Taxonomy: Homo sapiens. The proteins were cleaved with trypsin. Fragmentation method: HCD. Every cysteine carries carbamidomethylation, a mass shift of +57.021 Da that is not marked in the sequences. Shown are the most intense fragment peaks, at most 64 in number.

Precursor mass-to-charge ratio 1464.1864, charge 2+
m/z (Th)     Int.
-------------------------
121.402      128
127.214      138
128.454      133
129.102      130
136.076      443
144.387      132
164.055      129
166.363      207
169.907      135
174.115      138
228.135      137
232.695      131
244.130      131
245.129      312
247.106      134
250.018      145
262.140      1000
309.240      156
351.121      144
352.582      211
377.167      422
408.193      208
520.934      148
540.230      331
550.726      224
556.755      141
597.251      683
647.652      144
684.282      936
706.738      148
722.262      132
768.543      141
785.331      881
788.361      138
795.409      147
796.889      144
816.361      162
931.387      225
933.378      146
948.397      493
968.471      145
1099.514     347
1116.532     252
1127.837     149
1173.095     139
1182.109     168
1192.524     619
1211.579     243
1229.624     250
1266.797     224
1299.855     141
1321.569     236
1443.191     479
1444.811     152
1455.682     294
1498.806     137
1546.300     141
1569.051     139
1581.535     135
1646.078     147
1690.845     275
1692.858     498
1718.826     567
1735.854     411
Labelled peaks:
y2 +DK 262.140
y3 +D 377.167
y4 +Y 540.230
y5 +G 597.251
y6 +S 684.282
y7 +T 785.331
y8 +Y 948.397
y10 +PF 1192.524
y11 +E 1321.569
y20(2+) 1211.579
b2 +[Carbamyl]-AI 228.135
b9 1116.532
b10 +L 1229.624
b14 1735.854
y1-H2O 129.102
y2-H2O 244.130
b9-NH3 1099.514
b14-NH3 1718.826
prec-NH3(2+) 1455.682
int(PF) 245.129
int(PFY) 408.193
immonium Y 136.076
Best candidate: [Carbamyl]-AIYDIERPDLITYEPFYTSGYDDK - very high
Precursor mass error: +1.1 ppm
Intensity explained: 57%
Cleavages seen: 13 of 23
Protein: Actin-binding LIM protein 1 (ABLIM1, O14639)